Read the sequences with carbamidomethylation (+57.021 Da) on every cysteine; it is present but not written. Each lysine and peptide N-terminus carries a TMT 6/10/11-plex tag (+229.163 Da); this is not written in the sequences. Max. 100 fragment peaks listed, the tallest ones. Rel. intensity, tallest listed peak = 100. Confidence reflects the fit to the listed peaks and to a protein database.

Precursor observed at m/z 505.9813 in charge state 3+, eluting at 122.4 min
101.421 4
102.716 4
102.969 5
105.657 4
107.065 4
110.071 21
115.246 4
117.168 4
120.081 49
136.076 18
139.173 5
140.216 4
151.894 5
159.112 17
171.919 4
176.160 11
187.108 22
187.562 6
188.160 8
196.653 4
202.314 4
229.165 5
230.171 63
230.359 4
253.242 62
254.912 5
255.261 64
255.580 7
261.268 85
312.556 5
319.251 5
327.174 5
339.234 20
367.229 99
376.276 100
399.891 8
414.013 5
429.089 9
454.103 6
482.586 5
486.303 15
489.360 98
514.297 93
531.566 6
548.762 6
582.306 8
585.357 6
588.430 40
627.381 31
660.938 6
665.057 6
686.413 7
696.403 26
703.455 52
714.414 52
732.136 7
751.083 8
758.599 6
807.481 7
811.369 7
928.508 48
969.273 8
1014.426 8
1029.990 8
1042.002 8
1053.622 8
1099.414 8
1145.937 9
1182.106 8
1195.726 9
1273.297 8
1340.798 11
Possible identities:
1. HFLSVDVIK 99%
Chemical formula: C66[13C]8H120N14[15N]2O17; Calculated monoisotopic mass: 1514.9226 Da; Mass error: -0.4 ppm; Share of listed intensity explained: 61%; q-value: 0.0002; From protein: Beta-hexosaminidase (MGAL_10B046843, A0A8B6FAD1); Protein positions: 197-205; Species: Mytilus galloprovincialis; Precursor neutral mass: 1514.922 Da; Residues whose order the peaks leave open: none
Annotated peaks:
- immonium H, 110.07
- immonium F, 120.08
- internal-SV-CO, 159.11
- internal-SV, 187.11
- cleaved tag, 230.17
- a_1, 339.23
- b_1, 367.23
- y_1, 376.28
- a_2, 486.30
- y_2, 489.36
- b_2, 514.30
- y_3, 588.43
- b_3, 627.38
- b_4-H2O, 696.40
- y_4, 703.46
- b_4, 714.41
- b_6, 928.51

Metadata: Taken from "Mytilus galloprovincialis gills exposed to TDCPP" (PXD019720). Sample species: Mytilus galloprovincialis. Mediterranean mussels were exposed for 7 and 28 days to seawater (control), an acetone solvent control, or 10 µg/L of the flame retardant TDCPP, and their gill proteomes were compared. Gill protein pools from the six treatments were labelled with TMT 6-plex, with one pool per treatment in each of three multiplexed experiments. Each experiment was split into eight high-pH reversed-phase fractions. Sample details: run type: fraction series; material: gills; mixed conditions: control, solvent control (acetone) and TDCPP 10 µg/L at 7 and 28 days; extract: high pH reversed-phase peptide fraction; fraction: fraction 7. The digest was prepared with trypsin. Acquisition was done on LTQ Orbitrap Elite.